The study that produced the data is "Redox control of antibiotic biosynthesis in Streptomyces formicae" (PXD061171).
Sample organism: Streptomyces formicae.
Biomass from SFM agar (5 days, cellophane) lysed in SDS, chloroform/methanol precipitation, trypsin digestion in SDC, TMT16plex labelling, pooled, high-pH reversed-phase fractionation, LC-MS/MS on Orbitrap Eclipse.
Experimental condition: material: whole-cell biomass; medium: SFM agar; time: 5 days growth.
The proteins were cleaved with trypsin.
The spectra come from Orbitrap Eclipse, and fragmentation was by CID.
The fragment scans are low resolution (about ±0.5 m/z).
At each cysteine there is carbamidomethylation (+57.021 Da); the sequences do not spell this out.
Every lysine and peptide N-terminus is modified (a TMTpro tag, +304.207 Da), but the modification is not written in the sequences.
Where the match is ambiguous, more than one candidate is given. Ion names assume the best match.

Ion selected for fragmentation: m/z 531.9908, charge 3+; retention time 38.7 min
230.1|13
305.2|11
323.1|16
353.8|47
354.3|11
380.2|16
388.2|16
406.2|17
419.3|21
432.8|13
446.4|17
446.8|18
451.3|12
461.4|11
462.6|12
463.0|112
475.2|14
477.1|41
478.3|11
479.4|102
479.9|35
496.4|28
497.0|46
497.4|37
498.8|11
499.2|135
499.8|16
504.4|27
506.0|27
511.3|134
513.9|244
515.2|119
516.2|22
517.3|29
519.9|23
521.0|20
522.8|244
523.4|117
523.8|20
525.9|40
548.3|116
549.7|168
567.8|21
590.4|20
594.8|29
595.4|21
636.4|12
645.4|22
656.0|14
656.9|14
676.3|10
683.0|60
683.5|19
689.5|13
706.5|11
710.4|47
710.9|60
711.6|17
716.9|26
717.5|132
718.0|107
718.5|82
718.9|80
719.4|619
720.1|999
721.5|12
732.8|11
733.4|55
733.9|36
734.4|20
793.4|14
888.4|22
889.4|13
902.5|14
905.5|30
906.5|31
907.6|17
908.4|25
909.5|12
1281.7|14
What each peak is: y(3)++ = 353.8, y(9)++ = 594.8, b(2) = 477.1, b(4) = 645.4, b(7) = 888.4, b(9)++ = 710.4, y(2)-NH3 = 590.4, b(2) 13C = 478.3, b(7) 13C = 889.4
Candidate: TAPAGGEVKR - highly likely, 90%
Formula: C57[13C]14H122N16[15N]4O20
Monoisotopic mass: 1592.9495 Da
Explained intensity: 5%
Bond coverage: 5 of 9
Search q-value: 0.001
Protein: Multicopper oxidase (KY5_7054, A0A291QKH4)
Residues: 61-70
Organism: Streptomyces formicae
Order taken from the database: P3-A4, G5-E7, V8-K9